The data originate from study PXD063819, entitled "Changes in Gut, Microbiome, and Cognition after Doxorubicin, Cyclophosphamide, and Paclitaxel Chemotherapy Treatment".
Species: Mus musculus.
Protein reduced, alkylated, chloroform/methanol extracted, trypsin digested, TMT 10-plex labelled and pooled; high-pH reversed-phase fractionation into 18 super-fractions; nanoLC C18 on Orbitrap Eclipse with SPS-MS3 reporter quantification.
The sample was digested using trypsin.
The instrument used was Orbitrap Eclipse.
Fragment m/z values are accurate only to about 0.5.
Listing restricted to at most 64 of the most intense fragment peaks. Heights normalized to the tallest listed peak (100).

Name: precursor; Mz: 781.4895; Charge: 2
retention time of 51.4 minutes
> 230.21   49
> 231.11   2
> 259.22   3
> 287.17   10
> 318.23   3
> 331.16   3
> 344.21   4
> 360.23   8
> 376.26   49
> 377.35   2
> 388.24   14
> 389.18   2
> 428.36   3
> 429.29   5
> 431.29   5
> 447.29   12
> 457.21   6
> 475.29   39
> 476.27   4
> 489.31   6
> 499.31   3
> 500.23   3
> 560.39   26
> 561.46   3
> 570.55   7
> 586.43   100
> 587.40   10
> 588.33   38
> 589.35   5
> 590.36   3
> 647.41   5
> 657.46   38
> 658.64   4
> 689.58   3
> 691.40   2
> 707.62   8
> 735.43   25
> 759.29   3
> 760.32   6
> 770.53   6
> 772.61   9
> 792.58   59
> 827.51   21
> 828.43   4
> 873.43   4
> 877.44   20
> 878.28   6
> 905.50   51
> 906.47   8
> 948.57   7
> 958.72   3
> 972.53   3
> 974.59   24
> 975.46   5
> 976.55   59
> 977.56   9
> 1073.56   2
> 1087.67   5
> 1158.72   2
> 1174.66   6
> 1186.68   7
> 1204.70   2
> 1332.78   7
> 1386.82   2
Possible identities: {"[TMT6plex]-GTSIFGLAPLK[TMT6plex]": "confident"}
Modified residues: a TMT 6/10/11-plex tag on the N-terminus and a TMT 6/10/11-plex tag on K11
Chemical formula: C68[13C]8H126N14[15N]2O18
Monoisotopic mass: 1560.9645 Da
Matched intensity: 83%
Backbone bonds with an ion: 10 of 10
Protein: Alkaline phosphatase (Alpi, F8VPQ6)
Fragment matches:
y(1)+	376.26
y(2)+	489.31
y(3)+	586.43
y(4)+	657.46
y(5)+	770.53
y(6)+	827.51
y(7)+	974.59
y(8)+	1087.67
y(9)+	1174.66
b(1)+	287.17
b(2)+	388.24
b(3)+	475.29
b(4)+	588.33
b(5)+	735.43
b(6)+	792.58
b(7)+	905.50
b(8)+	976.55
b(9)+	1073.56
b(10)+	1186.68
b(3)-H2O+	457.21
a(1)+	259.22
a(2)+	360.23
a(3)+	447.29
a(4)+	560.39
a(7)+	877.44
a(8)+	948.57
a(10)+	1158.72
p-H2O++	772.61
y(1)+ 13C	377.35
b(2)+ 13C	389.18
b(3)+ 13C	476.27
y(3)+ 13C	587.40
b(4)+ 13C	589.35
y(4)+ 13C	658.64
y(6)+ 13C	828.43
b(7)+ 13C	906.47
y(7)+ 13C	975.46
b(8)+ 13C	977.56